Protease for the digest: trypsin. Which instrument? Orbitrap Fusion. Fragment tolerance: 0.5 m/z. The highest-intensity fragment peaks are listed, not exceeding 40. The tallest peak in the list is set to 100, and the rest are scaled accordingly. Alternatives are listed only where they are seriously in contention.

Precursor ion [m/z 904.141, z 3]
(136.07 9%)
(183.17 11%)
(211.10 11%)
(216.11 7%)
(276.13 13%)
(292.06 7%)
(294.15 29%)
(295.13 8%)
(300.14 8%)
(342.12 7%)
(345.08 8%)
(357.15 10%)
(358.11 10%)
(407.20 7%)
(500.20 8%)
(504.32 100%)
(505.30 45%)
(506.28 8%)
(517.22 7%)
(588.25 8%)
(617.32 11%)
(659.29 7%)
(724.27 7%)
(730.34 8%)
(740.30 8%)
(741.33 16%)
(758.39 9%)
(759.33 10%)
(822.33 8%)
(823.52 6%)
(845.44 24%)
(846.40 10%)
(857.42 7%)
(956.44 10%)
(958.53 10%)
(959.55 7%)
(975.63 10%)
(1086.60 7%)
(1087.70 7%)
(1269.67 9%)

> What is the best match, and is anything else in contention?
- VSLNSEQVSQFQNYQIDLIPIFK - firm

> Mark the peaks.
294.15,y2
407.20,y3
504.32,y4
617.32,y5
845.44,y7
958.53,y8
1086.60,y9
300.14,b3
758.39,b7
857.42,b8
276.13,y2-H2O
740.30,b7-H2O
741.33,b7-NH3
136.07,immonium Y
505.30,y4 13C
846.40,y7 13C
959.55,y8 13C